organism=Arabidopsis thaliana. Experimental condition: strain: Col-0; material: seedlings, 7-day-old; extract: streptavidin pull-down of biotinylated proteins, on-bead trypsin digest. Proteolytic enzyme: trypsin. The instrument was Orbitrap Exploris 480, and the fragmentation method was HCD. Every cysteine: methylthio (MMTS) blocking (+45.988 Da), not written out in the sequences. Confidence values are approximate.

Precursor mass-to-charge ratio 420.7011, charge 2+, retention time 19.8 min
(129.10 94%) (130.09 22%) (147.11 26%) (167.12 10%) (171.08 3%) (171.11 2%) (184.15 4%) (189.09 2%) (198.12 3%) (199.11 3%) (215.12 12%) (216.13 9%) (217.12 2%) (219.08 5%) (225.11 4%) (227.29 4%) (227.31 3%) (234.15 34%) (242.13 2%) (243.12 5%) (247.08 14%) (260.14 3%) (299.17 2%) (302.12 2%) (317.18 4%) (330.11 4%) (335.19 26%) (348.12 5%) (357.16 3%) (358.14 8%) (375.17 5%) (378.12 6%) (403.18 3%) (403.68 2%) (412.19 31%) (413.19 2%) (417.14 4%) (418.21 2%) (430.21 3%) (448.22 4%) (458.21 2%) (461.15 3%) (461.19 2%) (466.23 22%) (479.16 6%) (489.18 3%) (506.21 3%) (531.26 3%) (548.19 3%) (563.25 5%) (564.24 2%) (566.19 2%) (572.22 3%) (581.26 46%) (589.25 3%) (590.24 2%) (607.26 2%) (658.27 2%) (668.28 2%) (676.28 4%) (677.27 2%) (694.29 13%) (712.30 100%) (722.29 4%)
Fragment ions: 147.11 is y1 +K, 234.15 is y2 +S, 335.19 is y3 +T, 466.23 is y4 +M, 581.26 is y5 +D, 712.30 is y6 +M, 260.14 is b2 +KM, 375.17 is b3 +D, 506.21 is b4 +M, 607.26 is b5 +T, 694.29 is b6 +S, 129.10 is y1-H2O, 130.09 is y1-NH3, 216.13 is y2-H2O, 217.12 is y2-NH3, 317.18 is y3-H2O, 448.22 is y4-H2O, 225.11 is y4-NH3++, 563.25 is y5-H2O, 564.24 is y5-NH3, 242.13 is b2-H2O, 243.12 is b2-NH3, 357.16 is b3-H2O, 358.14 is b3-NH3, 489.18 is b4-NH3, 589.25 is b5-H2O, 590.24 is b5-NH3, 676.28 is b6-H2O, 412.19 is precursor-NH3++, 171.08 is TS-H2O internal, 189.09 is TS internal, 219.08 is MD-CO internal, 247.08 is MD internal, 330.11 is DMT-H2O internal, 348.12 is DMT internal, 378.12 is MDM internal, 479.16 is MDMT internal
Putative peptide: KMDMTSK, firm, 99%
Modified residues: none
Chemical formula: C33H61N9O12S2
Calculated mass: 839.3881 Da
Error: -0.6 ppm
Cleavages seen: 6 of 6
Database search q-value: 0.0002
Precursor neutral mass: 839.388 Da
Order taken from the database: none